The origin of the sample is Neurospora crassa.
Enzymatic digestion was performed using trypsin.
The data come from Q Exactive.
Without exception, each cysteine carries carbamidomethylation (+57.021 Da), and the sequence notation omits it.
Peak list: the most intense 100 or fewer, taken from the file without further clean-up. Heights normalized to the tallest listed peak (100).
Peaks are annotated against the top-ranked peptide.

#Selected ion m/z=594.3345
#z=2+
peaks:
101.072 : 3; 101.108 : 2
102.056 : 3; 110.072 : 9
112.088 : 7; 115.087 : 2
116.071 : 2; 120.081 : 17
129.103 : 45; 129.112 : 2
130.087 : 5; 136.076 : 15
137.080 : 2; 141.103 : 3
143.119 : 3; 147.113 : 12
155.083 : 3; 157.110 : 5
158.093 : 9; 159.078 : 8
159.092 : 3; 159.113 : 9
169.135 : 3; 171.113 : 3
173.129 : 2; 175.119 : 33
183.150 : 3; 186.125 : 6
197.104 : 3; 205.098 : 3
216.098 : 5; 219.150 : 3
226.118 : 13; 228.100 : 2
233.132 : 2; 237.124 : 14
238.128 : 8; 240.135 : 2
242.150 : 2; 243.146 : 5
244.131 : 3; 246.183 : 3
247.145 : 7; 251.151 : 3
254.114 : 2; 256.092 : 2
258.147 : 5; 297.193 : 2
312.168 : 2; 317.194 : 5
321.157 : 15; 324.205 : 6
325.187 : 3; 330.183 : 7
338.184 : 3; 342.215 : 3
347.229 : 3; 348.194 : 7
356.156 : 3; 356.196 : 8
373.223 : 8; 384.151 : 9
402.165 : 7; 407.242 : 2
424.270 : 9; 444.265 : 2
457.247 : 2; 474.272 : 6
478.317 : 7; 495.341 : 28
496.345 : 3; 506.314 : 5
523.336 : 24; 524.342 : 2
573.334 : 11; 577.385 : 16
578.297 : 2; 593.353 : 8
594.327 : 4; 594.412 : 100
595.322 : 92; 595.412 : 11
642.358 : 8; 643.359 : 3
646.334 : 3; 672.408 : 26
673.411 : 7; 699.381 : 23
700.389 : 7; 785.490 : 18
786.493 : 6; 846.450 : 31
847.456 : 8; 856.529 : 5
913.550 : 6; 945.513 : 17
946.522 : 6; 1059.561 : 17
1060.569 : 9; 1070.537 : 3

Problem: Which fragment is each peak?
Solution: 101.108 a1; 102.056 imm E; 112.088 imm R-17; 120.081 imm F; 157.110 y1-18; 158.093 y1-17; 175.119 y1; 226.118 b2-17; 243.146 b2; 317.194 y3; 324.205 b3-18; 325.187 b3-17; 342.215 b3; 642.358 y6; 643.359 y6 13C; 699.381 y7; 700.389 y7 13C; 846.450 y8; 847.456 y8 13C; 945.513 y9; 946.522 y9 13C; 1059.561 y10; 1060.569 y10 13C

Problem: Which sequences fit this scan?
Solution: KNVFGPVEAAR
Probability correct: 90%

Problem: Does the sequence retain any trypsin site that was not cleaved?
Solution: Missed after K1; count 1.

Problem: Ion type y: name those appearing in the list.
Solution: y1, y3, y6, y7, y8, y9 and y10.

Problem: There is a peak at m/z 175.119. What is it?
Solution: It is y1 at m/z 175.119: the last residue (R), charge 1+.

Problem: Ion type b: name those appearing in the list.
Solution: b2 and b3.